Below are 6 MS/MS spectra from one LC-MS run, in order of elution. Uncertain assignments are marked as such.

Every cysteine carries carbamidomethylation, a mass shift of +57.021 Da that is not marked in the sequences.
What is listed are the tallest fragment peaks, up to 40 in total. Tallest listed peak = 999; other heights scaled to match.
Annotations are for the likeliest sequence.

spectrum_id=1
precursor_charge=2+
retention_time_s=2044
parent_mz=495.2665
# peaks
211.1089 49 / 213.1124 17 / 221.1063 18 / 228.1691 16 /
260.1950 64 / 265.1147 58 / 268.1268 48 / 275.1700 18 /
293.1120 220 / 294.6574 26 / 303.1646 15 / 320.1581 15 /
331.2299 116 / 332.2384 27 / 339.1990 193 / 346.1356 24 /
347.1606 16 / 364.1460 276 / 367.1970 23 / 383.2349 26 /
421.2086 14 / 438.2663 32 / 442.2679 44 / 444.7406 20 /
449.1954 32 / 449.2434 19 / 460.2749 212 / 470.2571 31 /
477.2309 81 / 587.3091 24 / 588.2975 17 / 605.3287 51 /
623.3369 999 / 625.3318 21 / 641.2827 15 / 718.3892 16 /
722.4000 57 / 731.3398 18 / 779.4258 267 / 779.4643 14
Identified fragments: y2 260.1950; y3 331.2299; y4 460.2749; y5 623.3369; y6 722.4000; y7 779.4258; b2 211.1089; b3 268.1268; b4 367.1970; y4-H2O 442.2679; y5-H2O 605.3287; y5-H2O^2+ 303.1646; b6-H2O 641.2827; a4 339.1990; int YE-CO 265.1147; int YE 293.1120; int GVY 320.1581; int YEA-H2O 346.1356; int YEA 364.1460; int YEAL 477.2309
Peptide call: (pyro)-EVGVYEALK
Estimated probability: 75%
Other candidates: something unlisted (25%)
Precursor neutral mass: 988.518 Da

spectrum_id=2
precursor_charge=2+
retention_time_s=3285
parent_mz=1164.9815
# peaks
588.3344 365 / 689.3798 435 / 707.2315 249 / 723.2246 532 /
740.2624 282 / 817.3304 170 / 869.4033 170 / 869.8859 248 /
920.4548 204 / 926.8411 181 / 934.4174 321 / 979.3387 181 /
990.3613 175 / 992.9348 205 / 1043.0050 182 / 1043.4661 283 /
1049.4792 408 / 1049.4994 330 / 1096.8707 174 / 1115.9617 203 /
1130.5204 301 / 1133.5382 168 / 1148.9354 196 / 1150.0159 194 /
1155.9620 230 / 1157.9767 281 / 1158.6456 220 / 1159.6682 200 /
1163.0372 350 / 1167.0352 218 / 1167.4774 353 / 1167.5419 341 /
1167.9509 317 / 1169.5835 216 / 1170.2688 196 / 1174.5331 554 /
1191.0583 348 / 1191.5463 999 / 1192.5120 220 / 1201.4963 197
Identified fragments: y5 588.3344; y6 689.3798; y8 920.4548; y9 1049.4994; y15^2+ 869.4033; b6 723.2246; b8 979.3387; precursor-H2O^2+ 1155.9620
Peptide call: DMSEEMQQDSVECATQALEK
Estimated probability: 75%
Other candidates: something unlisted (25%)
Precursor neutral mass: 2327.948 Da

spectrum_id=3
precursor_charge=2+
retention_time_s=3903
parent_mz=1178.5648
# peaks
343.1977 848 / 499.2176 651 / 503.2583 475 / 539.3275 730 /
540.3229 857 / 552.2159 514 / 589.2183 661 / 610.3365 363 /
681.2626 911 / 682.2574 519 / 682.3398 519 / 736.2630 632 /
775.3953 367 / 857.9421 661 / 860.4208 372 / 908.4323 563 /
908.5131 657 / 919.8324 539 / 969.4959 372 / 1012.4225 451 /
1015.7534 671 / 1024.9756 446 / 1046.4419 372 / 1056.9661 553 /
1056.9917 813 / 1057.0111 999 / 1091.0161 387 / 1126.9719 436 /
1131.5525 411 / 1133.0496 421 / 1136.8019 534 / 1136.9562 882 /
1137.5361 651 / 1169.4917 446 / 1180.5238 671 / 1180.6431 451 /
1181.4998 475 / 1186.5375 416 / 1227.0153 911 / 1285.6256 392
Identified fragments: y3 343.1977; y5 539.3275; y10 908.5131; b5 552.2159; b6 681.2626; b9 1012.4225; b21^2+ 1057.0111
Peptide call: MGYAEEAPYDAIHVGAAAPVVPQ
Estimated probability: 35%
Other candidates: something unlisted (65%)
Precursor neutral mass: 2355.115 Da

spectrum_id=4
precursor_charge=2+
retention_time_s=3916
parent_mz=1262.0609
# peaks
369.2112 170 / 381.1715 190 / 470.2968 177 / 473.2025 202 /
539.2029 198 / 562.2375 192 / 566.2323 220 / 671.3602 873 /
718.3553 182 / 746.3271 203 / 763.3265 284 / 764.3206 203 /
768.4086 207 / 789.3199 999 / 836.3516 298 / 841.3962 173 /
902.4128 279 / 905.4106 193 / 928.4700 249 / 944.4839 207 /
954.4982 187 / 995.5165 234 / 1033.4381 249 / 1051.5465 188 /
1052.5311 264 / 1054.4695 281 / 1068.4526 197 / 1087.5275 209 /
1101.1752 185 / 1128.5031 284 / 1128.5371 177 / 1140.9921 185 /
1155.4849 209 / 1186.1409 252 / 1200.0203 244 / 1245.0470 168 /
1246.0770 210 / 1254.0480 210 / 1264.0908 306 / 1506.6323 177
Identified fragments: y7 836.3516; b8 928.4700; b10 1128.5371; y13-H2O 1506.6323
Peptide call: AYHEQLSVAEITNACFEPANQM
Estimated probability: 60%
Other candidates: something unlisted (40%)
Precursor neutral mass: 2522.107 Da

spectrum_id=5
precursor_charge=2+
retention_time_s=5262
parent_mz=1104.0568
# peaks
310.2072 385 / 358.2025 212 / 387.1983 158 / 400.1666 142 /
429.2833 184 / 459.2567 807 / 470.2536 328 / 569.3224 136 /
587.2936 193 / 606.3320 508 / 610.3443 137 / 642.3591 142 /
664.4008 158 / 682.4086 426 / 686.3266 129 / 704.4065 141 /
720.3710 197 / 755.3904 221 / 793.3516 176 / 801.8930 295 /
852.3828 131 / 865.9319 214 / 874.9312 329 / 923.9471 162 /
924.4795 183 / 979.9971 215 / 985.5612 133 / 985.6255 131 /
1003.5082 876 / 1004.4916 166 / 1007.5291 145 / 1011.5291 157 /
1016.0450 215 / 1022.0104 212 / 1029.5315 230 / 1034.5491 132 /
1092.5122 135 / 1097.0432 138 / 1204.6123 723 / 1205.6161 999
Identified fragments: y4 459.2567; y5 606.3320; y6 720.3710; y8 1003.5082; b11 1204.6123; b15^2+ 874.9312; b17^2+ 979.9971; b18^2+ 1029.5315; b15-H2O^2+ 865.9319; int PWNFPL 755.3904; b11 isotope 1205.6161
Peptide call: HEPIGVCGQIIPWNFPLVM
Estimated probability: 90%
Modified residues: only the fixed ones | Chemical formula: C103H155N25O25S2 | Monoisotopic mass: 2206.1067 Da | Mass error: -3.5 ppm | Intensity explained: 50% | Bond coverage: 6 of 18 | Precursor neutral mass: 2206.099 Da

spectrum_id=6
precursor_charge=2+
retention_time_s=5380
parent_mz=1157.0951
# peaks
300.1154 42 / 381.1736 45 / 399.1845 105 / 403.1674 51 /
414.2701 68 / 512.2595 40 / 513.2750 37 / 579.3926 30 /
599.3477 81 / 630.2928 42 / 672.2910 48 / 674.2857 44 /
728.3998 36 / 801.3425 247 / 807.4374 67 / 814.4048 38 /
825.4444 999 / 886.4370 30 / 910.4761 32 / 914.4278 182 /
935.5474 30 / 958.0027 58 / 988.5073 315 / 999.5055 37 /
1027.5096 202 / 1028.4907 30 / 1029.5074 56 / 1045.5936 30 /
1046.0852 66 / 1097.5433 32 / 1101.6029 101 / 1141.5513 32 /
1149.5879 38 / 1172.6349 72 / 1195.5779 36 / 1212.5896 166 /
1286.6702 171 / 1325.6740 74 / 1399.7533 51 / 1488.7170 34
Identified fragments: y4 414.2701; y6 599.3477; y8 825.4444; y9 988.5073; y11 1172.6349; y12 1286.6702; y13 1399.7533; y17^2+ 958.0027; b3 300.1154; b4 399.1845; b7 801.3425; b8 914.4278; b9 1027.5096; b10 1141.5513; b11 1212.5896; b12 1325.6740; y8-H2O 807.4374; b4-H2O 381.1736; a8 886.4370
Peptide call: (+26)-DGTVLCELINALYPEGQAPVK
Estimated probability: 85%
Other candidates: something unlisted (15%)
Modified residues: an acetaldehyde adduct on the N-terminus | Monoisotopic mass: 2312.1722 Da | Mass error: +1.5 ppm | Intensity explained: 77% | Bond coverage: 11 of 20 | Precursor neutral mass: 2312.176 Da

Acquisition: The sample comes from Homo sapiens. Recorded for this sample: material: esophagogastric junction tissue. The proteins were cleaved with trypsin. The data come from autoflex.